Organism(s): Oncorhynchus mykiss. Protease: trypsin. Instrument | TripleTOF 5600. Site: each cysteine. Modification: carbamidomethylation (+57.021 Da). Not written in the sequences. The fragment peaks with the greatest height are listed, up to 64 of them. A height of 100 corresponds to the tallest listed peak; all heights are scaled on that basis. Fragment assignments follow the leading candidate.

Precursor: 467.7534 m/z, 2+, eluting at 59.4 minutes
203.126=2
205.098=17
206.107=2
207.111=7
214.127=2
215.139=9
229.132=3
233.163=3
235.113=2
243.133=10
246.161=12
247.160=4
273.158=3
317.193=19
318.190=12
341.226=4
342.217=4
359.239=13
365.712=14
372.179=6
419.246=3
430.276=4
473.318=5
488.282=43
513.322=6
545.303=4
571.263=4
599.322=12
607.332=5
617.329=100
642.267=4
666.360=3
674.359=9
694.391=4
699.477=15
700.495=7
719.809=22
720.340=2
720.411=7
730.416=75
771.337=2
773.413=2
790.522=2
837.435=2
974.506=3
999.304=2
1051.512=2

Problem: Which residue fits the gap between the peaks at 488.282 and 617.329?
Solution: The gap is 129.047, which matches glutamate (E), residue mass 129.043.

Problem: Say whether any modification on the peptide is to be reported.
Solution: Modifications to report: none.

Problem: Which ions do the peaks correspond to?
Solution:
488.282 → y4
617.329 → y5
730.416 → y6
365.712 → y6 2+
205.098 → b2
674.359 → b6
342.217 → y3-H2O
599.322 → y5-H2O
215.139 → LE-CO internal
243.133 → LE internal

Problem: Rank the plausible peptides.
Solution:
#1 GFLEQVNK, probability 0.98

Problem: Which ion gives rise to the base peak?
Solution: That's y5 at m/z 617.329, in other words the last 5 residues (EQVNK), charge 1+.

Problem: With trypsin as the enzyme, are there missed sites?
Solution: None.